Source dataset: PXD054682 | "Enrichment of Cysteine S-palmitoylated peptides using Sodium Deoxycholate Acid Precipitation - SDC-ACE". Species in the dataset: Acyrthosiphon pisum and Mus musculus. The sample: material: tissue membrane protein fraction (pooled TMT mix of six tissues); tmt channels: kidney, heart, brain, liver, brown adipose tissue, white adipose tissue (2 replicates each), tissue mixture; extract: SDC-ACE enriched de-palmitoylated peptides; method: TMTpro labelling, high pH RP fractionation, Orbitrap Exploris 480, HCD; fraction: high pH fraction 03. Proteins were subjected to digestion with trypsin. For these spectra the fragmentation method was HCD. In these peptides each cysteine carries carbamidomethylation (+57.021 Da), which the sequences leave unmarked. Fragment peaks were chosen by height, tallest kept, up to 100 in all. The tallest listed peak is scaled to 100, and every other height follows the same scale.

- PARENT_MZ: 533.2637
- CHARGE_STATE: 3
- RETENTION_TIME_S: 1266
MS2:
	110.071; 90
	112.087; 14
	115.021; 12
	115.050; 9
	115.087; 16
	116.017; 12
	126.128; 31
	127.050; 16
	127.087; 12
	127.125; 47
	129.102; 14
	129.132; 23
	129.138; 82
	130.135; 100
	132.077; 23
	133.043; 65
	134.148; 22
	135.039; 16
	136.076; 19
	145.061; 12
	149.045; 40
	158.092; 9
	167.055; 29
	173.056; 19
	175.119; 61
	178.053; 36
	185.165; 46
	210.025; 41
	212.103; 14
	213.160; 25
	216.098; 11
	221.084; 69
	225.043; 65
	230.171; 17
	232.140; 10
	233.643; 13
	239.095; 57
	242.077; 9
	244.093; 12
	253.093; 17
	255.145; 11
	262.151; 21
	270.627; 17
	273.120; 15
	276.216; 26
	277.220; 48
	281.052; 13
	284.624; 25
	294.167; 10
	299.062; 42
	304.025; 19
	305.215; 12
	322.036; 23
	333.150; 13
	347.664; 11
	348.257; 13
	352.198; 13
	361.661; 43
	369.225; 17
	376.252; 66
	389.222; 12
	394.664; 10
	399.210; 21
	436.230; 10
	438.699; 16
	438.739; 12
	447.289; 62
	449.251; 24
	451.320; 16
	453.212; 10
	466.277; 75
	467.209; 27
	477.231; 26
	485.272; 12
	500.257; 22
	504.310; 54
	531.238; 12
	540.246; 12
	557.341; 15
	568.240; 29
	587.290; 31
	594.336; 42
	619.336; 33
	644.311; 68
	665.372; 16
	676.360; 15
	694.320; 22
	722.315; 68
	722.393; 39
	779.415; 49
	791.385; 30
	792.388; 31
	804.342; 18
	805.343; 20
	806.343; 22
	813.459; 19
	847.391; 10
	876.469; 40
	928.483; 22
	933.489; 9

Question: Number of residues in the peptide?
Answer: It contains 17 residues.

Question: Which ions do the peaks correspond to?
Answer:
| m/z | ion |
|---|---|
| 175.12 | y1 |
| 369.23 | y3 |
| 466.28 | y4 |
| 233.64 | y4^2+ |
| 594.34 | y6 |
| 665.37 | y7 |
| 722.39 | y8 |
| 779.42 | y9 |
| 876.47 | y10 |
| 438.74 | y10^2+ |
| 933.49 | y11 |
| 294.17 | b2 |
| 568.24 | b5 |
| 284.62 | b5^2+ |
| 333.15 | b6^2+ |
| 722.32 | b7 |
| 361.66 | b7^2+ |
| 438.70 | b9^2+ |
| 467.21 | b10^2+ |
| 531.24 | b12^2+ |
| 158.09 | y1-NH3 |
| 255.15 | y2-NH3 |
| 352.20 | y3-NH3 |
| 449.25 | y4-NH3 |
| 540.25 | a5 |
| 694.32 | a7 |
| 212.10 | internal GPG |
| 110.07 | immonium H |
| 112.09 | immonium R-NH3 |
| 133.04 | immonium C(cam) |

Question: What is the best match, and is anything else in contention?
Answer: {"HRGGCPGPGGAGAPPPR": 0.99}

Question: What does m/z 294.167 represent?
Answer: m/z 294.167: b2, the first 2 residues (HR), charge 1+.

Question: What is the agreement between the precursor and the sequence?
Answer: The error is +0.1 ppm relative to the theoretical m/z of 533.2637.

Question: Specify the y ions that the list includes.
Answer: y1, y3, y4, y6, y7, y8, y9, y10 and y11.